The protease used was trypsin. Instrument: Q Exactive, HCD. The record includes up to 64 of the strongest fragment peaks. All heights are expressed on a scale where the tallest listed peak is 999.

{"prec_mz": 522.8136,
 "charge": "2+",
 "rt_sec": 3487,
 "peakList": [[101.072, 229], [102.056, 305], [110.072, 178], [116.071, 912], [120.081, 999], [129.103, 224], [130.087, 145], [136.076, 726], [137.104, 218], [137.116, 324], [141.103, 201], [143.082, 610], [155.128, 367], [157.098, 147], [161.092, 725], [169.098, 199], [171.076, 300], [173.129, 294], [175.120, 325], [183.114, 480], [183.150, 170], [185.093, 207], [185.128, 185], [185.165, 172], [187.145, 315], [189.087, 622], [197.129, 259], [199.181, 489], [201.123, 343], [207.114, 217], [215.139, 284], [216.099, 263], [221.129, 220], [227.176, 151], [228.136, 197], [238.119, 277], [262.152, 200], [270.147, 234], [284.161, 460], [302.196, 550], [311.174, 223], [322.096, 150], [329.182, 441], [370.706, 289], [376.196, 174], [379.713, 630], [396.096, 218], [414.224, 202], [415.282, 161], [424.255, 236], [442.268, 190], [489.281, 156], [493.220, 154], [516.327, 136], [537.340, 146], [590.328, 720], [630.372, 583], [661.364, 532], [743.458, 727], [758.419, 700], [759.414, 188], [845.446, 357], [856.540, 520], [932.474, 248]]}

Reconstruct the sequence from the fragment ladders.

Since the precursor at m/z 522.8136 has charge 2+, its neutral mass is 1043.613 Da.

The y ladder begins at 19.018 (water plus a proton) and is read from the C-terminus:
y1 155.128: +136.110 = K(+8.01)
y2 302.196: +147.068 = F
y3 415.282: +113.086 = L/I
y4 516.327: +101.045 = T
y5 630.372: +114.045 = N
y6 743.458: +113.086 = L/I
y7 856.540: +113.082 = L/I
Remainder from the last y ion to MH+: 188.08 = a mass that would fit G + M, or S + T

The steps fix <188.08>LLNTLFK[+8.0142], where a mass stands for residues that they leave open. I and L are not distinguished.

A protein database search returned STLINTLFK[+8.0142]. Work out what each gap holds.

ST accounts for the 188.08 gap (calc. 188.080).
The peptide's calculated mass is 1043.611 Da.

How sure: 99%
Fragment ions: immonium F = 120.081 | y1-H2O = 137.116 | y1 = 155.128 | a2 = 161.092 | b2-H2O = 171.076 | b2 = 189.087 | b3-H2O = 284.161 | y2 = 302.196 | int. INT-H2O = 311.174 | int. INT = 329.182 | y3 = 415.282 | int. TLIN = 442.268 | y4 = 516.327 | y5 = 630.372 | y6 = 743.458 | y7 = 856.540